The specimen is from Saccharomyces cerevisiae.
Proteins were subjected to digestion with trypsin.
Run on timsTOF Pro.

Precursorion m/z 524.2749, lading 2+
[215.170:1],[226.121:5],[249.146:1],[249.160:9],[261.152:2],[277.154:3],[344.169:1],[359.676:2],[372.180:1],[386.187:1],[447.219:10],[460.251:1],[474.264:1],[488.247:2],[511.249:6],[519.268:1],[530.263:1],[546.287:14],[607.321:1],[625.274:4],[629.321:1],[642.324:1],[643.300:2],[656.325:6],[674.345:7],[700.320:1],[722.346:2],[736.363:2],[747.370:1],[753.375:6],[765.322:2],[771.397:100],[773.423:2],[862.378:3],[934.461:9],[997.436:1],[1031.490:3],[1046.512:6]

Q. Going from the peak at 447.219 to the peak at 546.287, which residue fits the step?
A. Taking the difference yields 99.068, in agreement with valine (V), residue mass 99.068.

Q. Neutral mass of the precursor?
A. Mass (neutral) 1046.535 Da, computed as (m/z − 1.00728) × 2.

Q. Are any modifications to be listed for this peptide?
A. Modifications to report: none.

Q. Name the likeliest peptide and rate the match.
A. {"IYPQVGENK": 0.99}

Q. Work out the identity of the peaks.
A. 249.160 a2, 261.152 y2, 277.154 b2, 447.219 y4, 488.247 internal YPQV, 511.249 internal PQVGE, 546.287 y5, 674.345 y6, 771.397 y7, 934.461 y8

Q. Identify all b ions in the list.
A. b2.

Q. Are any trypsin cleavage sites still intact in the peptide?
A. No site was missed.

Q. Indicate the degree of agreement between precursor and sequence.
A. The theoretical m/z is 524.2771, which gives an error of -4.2 ppm.